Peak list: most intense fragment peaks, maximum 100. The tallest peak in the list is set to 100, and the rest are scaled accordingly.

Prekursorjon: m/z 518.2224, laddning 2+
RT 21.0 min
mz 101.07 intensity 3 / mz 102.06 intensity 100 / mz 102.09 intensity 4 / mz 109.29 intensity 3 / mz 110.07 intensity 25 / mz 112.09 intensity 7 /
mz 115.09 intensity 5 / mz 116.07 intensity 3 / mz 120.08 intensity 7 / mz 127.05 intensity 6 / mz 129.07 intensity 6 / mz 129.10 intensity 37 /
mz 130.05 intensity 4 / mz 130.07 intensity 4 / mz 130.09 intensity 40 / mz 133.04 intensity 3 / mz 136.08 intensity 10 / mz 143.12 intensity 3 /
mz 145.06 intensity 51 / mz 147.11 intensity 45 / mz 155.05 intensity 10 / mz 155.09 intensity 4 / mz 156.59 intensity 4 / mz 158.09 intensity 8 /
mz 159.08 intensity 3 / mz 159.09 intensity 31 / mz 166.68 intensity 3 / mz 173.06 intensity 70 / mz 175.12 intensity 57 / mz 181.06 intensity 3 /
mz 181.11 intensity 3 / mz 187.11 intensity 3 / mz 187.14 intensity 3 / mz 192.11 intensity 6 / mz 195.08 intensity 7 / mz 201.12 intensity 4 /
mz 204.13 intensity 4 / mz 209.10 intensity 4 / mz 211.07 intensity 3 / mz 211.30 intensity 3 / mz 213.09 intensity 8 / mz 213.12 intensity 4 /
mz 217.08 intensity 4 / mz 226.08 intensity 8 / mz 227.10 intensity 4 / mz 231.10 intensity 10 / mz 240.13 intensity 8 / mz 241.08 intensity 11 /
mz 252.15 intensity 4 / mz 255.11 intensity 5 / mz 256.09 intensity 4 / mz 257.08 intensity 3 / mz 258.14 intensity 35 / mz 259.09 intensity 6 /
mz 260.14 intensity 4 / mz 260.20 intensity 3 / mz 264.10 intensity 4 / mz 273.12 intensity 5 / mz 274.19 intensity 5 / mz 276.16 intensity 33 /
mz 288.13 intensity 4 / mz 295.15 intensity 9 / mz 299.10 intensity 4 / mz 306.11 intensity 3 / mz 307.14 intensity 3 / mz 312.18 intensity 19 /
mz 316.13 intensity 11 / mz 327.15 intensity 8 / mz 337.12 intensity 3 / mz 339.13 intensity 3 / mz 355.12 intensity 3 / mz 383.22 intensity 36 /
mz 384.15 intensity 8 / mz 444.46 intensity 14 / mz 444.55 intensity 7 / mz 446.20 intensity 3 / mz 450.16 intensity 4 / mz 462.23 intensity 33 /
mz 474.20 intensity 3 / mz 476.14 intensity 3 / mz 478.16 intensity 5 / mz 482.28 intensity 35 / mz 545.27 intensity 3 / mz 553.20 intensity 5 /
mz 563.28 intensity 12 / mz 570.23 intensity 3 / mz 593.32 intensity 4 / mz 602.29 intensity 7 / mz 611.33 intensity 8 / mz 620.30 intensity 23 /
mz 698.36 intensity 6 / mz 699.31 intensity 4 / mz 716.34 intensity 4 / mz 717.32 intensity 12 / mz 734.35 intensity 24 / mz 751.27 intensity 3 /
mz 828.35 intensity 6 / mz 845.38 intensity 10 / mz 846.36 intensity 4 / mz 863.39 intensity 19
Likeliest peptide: (carb)-EENGTWEK
Confidence: 99%
PTMs: carbamylation on the N-terminus; Formula: C43H62N12O18; Theoretical neutral mass: 1034.4305 Da; Explained intensity: 53%; Cleavages seen: 7 of 7; Protein match: Protein SEC13 homolog (SEC13, P55735); Neutral mass: 1034.430 Da; Residues whose order the peaks leave open: none
Fragment annotation: 102.06 E immonium, 173.06 b1, 145.06 a1, 147.11 y1, 130.09 y1-NH3, 129.10 y1-H2O, 258.14 y2-H2O, 462.23 y3, 276.16 y2, 159.09 W immonium, 734.35 y6, 620.30 y5, 863.39 y7, 717.32 y6-NH3, 563.28 y4, 845.38 y7-H2O, 602.29 y5-H2O, 273.12 int. NGT, 255.11 int. NGT-H2O, 846.36 y7-NH3, 716.34 y6-H2O, 474.20 int. GTWE, 545.27 y4-H2O

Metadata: The sample originates from Homo sapiens. The sample: clinical group: histologically normal; time: adult; material: adrenal gland; extract: basic reversed-phase peptide fractionation; method: basic reversed-phase fractionation, LTQ Orbitrap Velos; fraction: 11. Digestion of the proteins employed trypsin. MS2 fragmentation method: HCD.